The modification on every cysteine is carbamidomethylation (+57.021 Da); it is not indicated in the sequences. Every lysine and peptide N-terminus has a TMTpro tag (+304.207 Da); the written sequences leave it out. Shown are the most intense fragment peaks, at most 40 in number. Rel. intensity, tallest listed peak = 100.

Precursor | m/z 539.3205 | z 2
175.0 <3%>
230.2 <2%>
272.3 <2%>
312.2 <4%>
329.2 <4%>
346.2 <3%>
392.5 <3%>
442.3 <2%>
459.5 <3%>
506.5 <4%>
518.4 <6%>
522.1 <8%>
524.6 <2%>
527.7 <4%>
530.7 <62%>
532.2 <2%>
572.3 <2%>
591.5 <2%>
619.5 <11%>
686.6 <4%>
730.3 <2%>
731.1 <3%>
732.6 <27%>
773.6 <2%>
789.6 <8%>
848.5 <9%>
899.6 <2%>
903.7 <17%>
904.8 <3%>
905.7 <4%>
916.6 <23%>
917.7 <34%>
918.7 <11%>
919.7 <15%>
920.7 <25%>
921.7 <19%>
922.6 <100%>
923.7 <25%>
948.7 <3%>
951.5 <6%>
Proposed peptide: SNLLGNR (prob. 98%)
Modifications: only the fixed ones
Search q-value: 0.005
Precursor neutral mass: 1076.626 Da
Fragment annotation: 230.2 [y4++]; 272.3 [y2-NH3+]; 329.2 [y3-NH3+]; 346.2 [y3+]; 392.5 [b1+]; 459.5 [y4+]; 506.5 [b2+]; 530.7 [p-H2O++]; 591.5 [a3+]; 619.5 [b3+]; 686.6 [y6+]; 732.6 [b4+]; 789.6 [b5+]; 903.7 [b6+]; 904.8 [b6+ 13C]

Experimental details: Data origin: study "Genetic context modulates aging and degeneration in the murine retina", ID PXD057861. The sample was taken from Mus musculus. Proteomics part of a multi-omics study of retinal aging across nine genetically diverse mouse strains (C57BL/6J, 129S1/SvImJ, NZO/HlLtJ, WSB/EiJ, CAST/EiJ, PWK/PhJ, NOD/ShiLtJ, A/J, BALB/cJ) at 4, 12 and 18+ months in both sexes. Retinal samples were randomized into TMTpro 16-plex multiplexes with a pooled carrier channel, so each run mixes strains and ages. The sample: material: retina; mixed conditions: nine mouse strains at 4, 12 and 18 months, both sexes, plus pooled carrier channel. The protein sample was treated with trypsin for digestion. Peptides were fragmented with CID and the spectra were recorded on Orbitrap Eclipse. Fragment m/z values are accurate only to about 0.5.